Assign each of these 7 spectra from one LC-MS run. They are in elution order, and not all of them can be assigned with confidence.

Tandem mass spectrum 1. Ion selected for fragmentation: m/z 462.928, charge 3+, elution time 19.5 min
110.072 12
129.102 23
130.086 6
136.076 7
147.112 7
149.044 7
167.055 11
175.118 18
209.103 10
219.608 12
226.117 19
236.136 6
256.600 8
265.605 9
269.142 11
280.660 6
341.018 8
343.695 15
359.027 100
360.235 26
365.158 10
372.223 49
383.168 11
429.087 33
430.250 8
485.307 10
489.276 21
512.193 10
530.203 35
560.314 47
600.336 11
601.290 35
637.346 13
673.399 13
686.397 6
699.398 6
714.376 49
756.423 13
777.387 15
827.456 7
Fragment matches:
- 175.118: y_1
- 236.136: y_4-H2O(2+)
- 280.660: y_5(2+)
- 360.235: y_3
- 489.276: y_4
- 560.314: y_5
- 601.290: b_5
- 637.346: y_11(2+)
- 673.399: y_6
- 714.376: b_6
- 827.456: b_7
Putative peptide: ISRDELLAEGKR 99%
Intensity explained: 34%
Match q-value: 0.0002
Probable second peptide in the scan: AHSSM(ox)VGVDLPQK, 3+, precursor 462.23. Ions: y_1 147.112, b_2 209.103, y_3 372.223, b_4 383.168, y_4 485.307, b_5 530.203, y_5 600.336, y_6 699.398, y_7 756.423

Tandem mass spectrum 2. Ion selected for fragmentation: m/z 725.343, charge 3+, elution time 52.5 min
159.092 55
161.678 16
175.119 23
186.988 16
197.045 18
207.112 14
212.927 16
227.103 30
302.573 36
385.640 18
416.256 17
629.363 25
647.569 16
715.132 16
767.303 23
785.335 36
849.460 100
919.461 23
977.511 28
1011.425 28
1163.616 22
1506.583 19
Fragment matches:
- 159.092: imm W
- 175.119: y_1
- 227.103: internal PE
- 416.256: y_3
- 629.363: y_5
- 785.335: b_7
- 849.460: y_7
- 977.511: y_8
- 1011.425: b_9
- 1163.616: y_9
Putative peptide: HGNNFNTPEWQGYNVLQR 90%
Intensity explained: 61%
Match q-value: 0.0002

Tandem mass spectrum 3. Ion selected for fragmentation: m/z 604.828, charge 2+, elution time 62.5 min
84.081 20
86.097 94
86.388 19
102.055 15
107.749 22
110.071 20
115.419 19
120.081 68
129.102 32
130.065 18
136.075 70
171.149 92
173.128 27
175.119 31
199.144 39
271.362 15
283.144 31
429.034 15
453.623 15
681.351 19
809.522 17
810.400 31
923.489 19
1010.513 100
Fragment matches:
- 86.097: imm L/I
- 102.055: imm E
- 136.075: imm Y
- 171.149: a_2
- 175.119: y_1
- 199.144: b_2
- 681.351: y_5
- 810.400: y_6
- 923.489: y_7
- 1010.513: y_8
Putative peptide: VVSLEEYLTR 99%
Intensity explained: 60%
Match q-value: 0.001

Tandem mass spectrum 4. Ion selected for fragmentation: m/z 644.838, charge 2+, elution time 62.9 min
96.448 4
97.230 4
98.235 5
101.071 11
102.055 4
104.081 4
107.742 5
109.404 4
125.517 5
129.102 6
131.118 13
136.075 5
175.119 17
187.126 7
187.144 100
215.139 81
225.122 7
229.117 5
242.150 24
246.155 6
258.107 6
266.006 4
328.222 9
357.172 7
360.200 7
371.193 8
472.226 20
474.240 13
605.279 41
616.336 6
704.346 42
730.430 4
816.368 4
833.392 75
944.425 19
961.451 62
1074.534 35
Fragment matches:
- 101.071: imm Q
- 102.055: imm E
- 175.119: y_1
- 187.144: a_2
- 215.139: b_2
- 229.117: internal EV
- 242.150: internal LQ
- 246.155: y_2
- 258.107: internal QE
- 328.222: b_3
- 360.200: y_3
- 371.193: internal LQE
- 472.226: y_8-H2O(2+)
- 474.240: y_4
- 605.279: y_5
- 704.346: y_6
- 816.368: y_7-NH3
- 833.392: y_7
- 944.425: y_8-NH3
- 961.451: y_8
- 1074.534: y_9
Putative peptide: TLLQEVMNNAR 99%
Intensity explained: 87%
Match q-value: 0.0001

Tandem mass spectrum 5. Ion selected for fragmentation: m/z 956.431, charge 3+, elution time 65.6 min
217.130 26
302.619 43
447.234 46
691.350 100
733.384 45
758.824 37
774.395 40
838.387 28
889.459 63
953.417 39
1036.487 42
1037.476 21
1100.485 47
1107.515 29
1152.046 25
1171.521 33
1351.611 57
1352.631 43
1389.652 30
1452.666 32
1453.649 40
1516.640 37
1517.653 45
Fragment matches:
- 447.234: y_4
- 691.350: y_6
- 733.384: b_7
- 758.824: y_13(2+)
- 774.395: y_7-CH4SO
- 838.387: y_7
- 889.459: b_9
- 953.417: y_8
- 1036.487: y_9-CH4SO
- 1100.485: y_9
- 1107.515: y_10-CH4SO
- 1171.521: y_10
- 1351.611: b_13
- 1516.640: y_13
- 1517.653: y_13 isotope
Putative peptide: KFEAGTVGVNC(cam)TSPTM(ox)AFDM(ox)PFGGWK 90%
Intensity explained: 72%
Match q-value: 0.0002

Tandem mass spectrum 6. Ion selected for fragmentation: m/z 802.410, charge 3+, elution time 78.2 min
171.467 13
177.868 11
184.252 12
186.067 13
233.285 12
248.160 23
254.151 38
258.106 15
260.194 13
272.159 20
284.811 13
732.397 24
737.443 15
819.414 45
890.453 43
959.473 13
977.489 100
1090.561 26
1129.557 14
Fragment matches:
- 248.160: y_2
- 254.151: b_3-H2O
- 258.106: internal AEG
- 272.159: b_3
- 732.397: y_6
- 819.414: y_7
- 890.453: y_8
- 959.473: y_9-H2O
- 977.489: y_9
- 1090.561: y_10
Putative peptide: GTIAEGLLDESTGAISASDQQLTK 90%
Intensity explained: 75%
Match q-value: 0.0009

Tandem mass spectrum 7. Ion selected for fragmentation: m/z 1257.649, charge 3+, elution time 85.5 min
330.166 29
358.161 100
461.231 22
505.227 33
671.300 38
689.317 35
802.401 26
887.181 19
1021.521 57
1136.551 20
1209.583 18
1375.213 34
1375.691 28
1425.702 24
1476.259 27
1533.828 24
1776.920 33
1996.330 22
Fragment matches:
- 330.166: a_3
- 358.161: b_3
- 461.231: y_5
- 505.227: b_4
- 689.317: b_6-H2O
- 802.401: b_7-H2O
- 1021.521: y_10
- 1136.551: y_11
- 1375.213: y_25(2+)
- 1375.691: b_24(2+)
- 1425.702: y_26(2+)
- 1476.259: y_27(2+)
- 1776.920: y_17
Putative peptide: (ac)-SDLFTTITTPNNVKYEQPLGLFIDGEFVKGAEGK 60%

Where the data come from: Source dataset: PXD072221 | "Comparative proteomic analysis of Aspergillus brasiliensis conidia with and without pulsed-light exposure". Derived from Aspergillus brasiliensis CBS 101740. Conditions of this sample: strain: CBS 101740; material: conidia; treatment: untreated control; dose: 0 J/cm2. The proteins were cleaved with trypsin. Spectrometer: Q Exactive HF.